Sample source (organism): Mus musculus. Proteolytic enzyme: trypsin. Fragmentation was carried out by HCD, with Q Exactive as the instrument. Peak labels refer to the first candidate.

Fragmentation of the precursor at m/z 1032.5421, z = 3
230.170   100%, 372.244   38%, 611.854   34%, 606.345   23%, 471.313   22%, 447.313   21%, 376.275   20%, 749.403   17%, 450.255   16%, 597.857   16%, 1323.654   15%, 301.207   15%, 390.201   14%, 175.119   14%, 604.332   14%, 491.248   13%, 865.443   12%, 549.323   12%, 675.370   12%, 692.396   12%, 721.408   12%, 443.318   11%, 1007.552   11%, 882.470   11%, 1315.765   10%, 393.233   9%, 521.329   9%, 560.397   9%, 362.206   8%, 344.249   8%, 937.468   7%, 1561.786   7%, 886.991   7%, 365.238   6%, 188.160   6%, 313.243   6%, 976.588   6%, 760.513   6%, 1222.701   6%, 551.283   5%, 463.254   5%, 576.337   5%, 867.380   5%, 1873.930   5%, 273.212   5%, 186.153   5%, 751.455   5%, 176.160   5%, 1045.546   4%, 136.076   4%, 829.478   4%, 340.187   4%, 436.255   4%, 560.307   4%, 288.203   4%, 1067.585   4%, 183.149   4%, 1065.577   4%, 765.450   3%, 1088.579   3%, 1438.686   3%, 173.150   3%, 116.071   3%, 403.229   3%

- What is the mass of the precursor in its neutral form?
  That works out to 3094.604 Da: (m/z − 1.00728) × 3.

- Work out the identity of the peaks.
  136.076 [immonium Y] | 175.119 [y1] | 230.170 [tag ion] | 362.206 [a1] | 390.201 [b1] | 403.229 [y3] | 436.255 [int. PPLQ] | 463.254 [a2] | 491.248 [b2] | 551.283 [int. PPLQD] | 576.337 [a3] | 604.332 [b3] | 611.854 [b6^2+] | 675.370 [b4] | 765.450 [b9^2+] | 829.478 [b10^2+] | 865.443 [b5] | 886.991 [b11^2+] | 937.468 [y17^2+] | 1007.552 [y8] | 1222.701 [b6] | 1323.654 [y12] | 1438.686 [y13] | 1873.930 [y17]

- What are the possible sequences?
  [TMT6plex]-C[Carbamidomethyl]TLAW[Trp->Kynurenin]K[TMT6plex]PPLQDGGSDITNYIVER [90%]

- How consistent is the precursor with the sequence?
  A theoretical m/z of 1032.5460 puts the error at -3.8 ppm.

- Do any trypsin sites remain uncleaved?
  None.